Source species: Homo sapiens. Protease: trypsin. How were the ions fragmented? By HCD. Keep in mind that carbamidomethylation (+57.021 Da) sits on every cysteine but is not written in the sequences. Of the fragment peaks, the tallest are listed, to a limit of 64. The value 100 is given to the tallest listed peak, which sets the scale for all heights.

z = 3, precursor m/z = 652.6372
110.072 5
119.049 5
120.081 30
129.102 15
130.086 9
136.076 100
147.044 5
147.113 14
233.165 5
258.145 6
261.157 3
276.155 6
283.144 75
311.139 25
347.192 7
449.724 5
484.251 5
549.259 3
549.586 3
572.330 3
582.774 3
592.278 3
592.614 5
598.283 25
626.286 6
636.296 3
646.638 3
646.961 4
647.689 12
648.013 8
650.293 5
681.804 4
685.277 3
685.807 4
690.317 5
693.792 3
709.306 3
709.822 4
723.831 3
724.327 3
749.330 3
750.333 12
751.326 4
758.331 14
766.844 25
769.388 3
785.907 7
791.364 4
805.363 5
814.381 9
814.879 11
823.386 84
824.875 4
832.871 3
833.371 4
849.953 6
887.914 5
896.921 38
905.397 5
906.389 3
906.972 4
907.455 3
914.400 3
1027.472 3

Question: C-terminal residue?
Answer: Lysine, written K.

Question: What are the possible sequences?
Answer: YFLH(ox)QSHEEREHAEK
Probability: 0.90

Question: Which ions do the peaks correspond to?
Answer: 136.076 (Imm-Y); 823.386 (y13++); 283.144 (a2); 896.921 (y14++); 120.081 (Imm-F); 311.139 (b2); 598.283 (y14+++); 766.844 (y12++); 129.102 (y1-H2O); 758.331 (y12-NH3++); 147.113 (y1); 814.879 (y13-NH3++); 130.086 (y1-NH3); 814.381 (y13-H2O++); 347.192 (y3); 258.145 (y2-H2O); 276.155 (y2); 626.286 (y10++); 110.072 (Imm-H); 690.317 (y11++); 887.914 (y14-H2O++); 805.363 (b12++); 484.251 (y4); 233.165 (internal FL-CO); 905.397 (b14++); 449.724 (y7++); 681.804 (y11-NH3++); 646.961 (prec-NH3+++); 261.157 (internal FL); 582.774 (y9++); 1027.472 (y8); 769.388 (y6); 646.638 (prec-H2O+++); 549.259 (y13+++)